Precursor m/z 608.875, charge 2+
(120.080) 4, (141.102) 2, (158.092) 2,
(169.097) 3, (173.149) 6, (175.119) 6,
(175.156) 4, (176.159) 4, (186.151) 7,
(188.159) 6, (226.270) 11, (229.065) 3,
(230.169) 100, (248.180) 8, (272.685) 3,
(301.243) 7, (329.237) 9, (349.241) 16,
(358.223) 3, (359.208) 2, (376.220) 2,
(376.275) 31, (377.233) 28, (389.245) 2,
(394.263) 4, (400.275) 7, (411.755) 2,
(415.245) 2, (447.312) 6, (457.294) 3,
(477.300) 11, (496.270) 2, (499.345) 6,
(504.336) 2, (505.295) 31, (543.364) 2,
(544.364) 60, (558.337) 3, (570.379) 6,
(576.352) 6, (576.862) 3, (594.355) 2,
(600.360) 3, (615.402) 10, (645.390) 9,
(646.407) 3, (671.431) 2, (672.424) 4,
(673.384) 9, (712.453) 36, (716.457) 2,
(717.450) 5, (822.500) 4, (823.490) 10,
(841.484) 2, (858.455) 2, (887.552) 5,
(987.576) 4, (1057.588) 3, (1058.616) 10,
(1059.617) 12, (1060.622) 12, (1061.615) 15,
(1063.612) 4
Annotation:
y1 +K[+229.1629] 376.275
y2 +A 447.312
y3 +P 544.364
y4 +A 615.402
y5 +P 712.453
b1 +[+229.1629]-F 377.233
b2 +Q 505.295
b4 +PA 673.384
b6 +PA 841.484
y6-17 823.490
a1 349.241
a2 477.300
a4 645.390
p-17(2+) 600.360
int PA-28 141.102
int PA 169.097
imm F 120.080
tag ion 230.169
Sequence: [+229.1629]-FQPAPAK[+229.1629]
Chance of being right: 0.99
Other contenders: none close
Modifications: a TMT 6/10/11-plex tag on the N-terminus and a TMT 6/10/11-plex tag on K7
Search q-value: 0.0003
Source protein: [F-actin]-monooxygenase MICAL3 (MICAL3, Q7RTP6)
Taxon: Homo sapiens
Stretches of unproven order: none

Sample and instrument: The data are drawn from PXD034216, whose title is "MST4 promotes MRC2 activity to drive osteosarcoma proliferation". The analysed material came from Homo sapiens. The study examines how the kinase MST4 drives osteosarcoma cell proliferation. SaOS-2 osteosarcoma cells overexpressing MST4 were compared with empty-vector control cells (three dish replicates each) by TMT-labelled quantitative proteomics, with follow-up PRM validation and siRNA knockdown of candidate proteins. The sample: strain: SaOS-2; material: osteosarcoma cells; tmt mix: MST4 overexpression and empty vector control, three replicates each. The peptides result from digestion with trypsin. Spectra were recorded on Orbitrap Fusion using HCD fragmentation.